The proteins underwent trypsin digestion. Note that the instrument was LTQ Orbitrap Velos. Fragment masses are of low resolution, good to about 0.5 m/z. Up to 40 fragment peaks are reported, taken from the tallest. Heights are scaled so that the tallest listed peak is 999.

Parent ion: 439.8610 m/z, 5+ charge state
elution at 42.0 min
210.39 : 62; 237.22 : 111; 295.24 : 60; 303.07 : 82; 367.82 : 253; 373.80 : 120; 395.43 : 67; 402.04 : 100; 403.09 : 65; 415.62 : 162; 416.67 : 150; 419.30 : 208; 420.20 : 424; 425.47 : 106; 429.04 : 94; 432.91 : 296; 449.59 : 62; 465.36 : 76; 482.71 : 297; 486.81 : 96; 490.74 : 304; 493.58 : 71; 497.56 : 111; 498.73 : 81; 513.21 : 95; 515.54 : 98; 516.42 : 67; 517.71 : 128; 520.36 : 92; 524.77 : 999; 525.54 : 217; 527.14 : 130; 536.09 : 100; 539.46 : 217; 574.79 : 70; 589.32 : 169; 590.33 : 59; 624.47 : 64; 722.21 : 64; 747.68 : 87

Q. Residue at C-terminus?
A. Residue: lysine (K).

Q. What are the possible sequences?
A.
  VHKINNVNKALDFIASKGVK: 0.99

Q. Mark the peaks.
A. 237.22: b2; 295.24: y6²⁺; 303.07: y3; 373.80: b10³⁺; 425.47: y8²⁺; 497.56: y14³⁺; 524.77: b9²⁺; 539.46: y10²⁺; 574.79: y11²⁺; 589.32: y6; 590.33: y6 isotope; 747.68: b13²⁺

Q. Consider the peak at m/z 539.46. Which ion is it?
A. The peak at m/z 539.46 comes from y10²⁺, that is, the last 10 residues (LDFIASKGVK), charge 2+.

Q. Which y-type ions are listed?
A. y3, y6, y8, y10, y11 and y14.